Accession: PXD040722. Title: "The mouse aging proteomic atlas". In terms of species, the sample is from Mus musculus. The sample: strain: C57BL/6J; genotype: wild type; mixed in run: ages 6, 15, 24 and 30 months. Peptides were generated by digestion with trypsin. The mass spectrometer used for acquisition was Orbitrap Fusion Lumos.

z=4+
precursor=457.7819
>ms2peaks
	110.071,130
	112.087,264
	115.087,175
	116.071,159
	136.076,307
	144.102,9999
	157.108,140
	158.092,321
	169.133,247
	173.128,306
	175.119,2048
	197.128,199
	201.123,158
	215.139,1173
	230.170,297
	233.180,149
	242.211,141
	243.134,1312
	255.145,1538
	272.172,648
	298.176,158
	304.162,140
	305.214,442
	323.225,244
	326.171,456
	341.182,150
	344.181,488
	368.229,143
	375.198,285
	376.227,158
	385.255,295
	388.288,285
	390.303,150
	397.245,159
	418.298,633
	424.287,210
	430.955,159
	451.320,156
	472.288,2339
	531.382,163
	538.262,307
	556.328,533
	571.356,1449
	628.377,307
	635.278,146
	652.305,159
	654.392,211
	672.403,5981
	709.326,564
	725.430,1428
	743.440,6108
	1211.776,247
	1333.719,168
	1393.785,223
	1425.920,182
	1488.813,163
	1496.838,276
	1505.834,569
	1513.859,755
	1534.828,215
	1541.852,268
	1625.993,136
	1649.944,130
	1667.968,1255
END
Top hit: [TMTpro]-LLRK[TMTpro]GNYAER
How sure: 90%
PTMs: a TMTpro tag on the N-terminus and a TMTpro tag on K4
Theoretical neutral mass: 1827.0976 Da
Error: +0.5 ppm
Backbone bonds with an ion: 8 of 9
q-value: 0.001
Observed mass: 1827.098 Da
Stretches of unproven order: R3-K4
Explained peaks: immonium R-NH3 at 112.087 | immonium Y at 136.076 | y1-H2O at 157.108 | y1-NH3 at 158.092 | y1 at 175.119 | y2 at 304.162 | tag ion at 305.214 | y3 at 375.198 | a1 at 390.303 | b1 at 418.298 | b6³⁺ at 430.955 | b2 at 531.382 | y4 at 538.262 | y5-NH3 at 635.278 | y5 at 652.305 | y6 at 709.326 | y9-NH3 at 1393.785